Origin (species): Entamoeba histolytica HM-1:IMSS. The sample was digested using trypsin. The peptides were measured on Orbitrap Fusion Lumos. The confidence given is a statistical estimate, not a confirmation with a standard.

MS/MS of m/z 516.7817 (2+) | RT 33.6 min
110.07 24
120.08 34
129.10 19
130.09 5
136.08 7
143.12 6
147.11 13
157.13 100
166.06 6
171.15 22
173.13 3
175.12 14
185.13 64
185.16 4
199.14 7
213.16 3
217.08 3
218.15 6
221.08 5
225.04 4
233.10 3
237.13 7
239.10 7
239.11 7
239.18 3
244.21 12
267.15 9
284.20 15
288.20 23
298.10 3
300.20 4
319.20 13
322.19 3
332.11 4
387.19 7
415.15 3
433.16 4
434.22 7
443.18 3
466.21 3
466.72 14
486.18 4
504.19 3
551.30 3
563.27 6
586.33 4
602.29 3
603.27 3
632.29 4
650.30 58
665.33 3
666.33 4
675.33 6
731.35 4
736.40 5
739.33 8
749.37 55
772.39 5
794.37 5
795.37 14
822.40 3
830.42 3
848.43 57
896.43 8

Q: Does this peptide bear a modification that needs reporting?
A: None.

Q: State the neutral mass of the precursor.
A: That works out to 1031.549 Da: (m/z − 1.00728) × 2.

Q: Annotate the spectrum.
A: 129.10 = y1-H2O | 130.09 = y1-NH3 | 147.11 = y1 | 157.13 = a2 | 171.15 = internal VV-CO | 185.13 = b2 | 185.16 = internal IV-CO | 199.14 = internal VV | 213.16 = internal IV | 217.08 = internal SE | 218.15 = y2 | 284.20 = b3 | 319.20 = y3 | 332.11 = internal SED | 433.16 = internal SEDT | 434.22 = y4 | 563.27 = y5 | 632.29 = y6-H2O | 650.30 = y6 | 731.35 = y7-H2O | 749.37 = y7 | 830.42 = y8-H2O | 848.43 = y8

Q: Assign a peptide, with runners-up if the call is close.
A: {"AIVVSEDTAK": 0.99}

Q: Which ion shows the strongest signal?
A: Identity of m/z 157.13: a2 - the first 2 residues (AI), charge 1+, minus CO.

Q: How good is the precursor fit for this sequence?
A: Calc. m/z 516.7822, error -1.0 ppm.